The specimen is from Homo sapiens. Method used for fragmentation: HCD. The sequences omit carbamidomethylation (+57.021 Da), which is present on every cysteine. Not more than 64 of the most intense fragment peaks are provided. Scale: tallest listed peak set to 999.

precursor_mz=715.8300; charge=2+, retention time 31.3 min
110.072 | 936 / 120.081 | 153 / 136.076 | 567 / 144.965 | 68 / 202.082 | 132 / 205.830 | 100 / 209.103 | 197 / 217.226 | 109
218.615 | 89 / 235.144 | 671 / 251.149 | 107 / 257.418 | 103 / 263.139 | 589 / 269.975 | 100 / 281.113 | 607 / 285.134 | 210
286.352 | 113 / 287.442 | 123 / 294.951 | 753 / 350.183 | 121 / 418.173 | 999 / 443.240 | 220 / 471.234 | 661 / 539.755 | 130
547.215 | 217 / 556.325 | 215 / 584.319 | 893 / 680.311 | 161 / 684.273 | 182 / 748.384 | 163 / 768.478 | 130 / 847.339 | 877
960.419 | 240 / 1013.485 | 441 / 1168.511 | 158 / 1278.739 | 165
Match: VYAHIYHQ[Deamidated]HFD, 99%
Molecular formula: C68H87N17O18; Monoisotopic mass: 1429.6415 Da; Intensity explained: 78%; Backbone bonds with an ion: 7 of 10
Peak labels: 418.173 (y(3)), 110.072 (imm. H), 584.319 (b(5)), 847.339 (y(6)), 235.144 (a(2)), 471.234 (b(4)), 281.113 (y(2)), 263.139 (b(2)), 136.076 (imm. Y), 1013.485 (b(8)), 960.419 (y(7)), 443.240 (a(4)), 547.215 (y(4)), 556.325 (a(5)), 285.134 (int HF), 209.103 (int AH), 684.273 (y(5)), 1168.511 (y(9)), 120.081 (imm. F), 251.149 (int HI)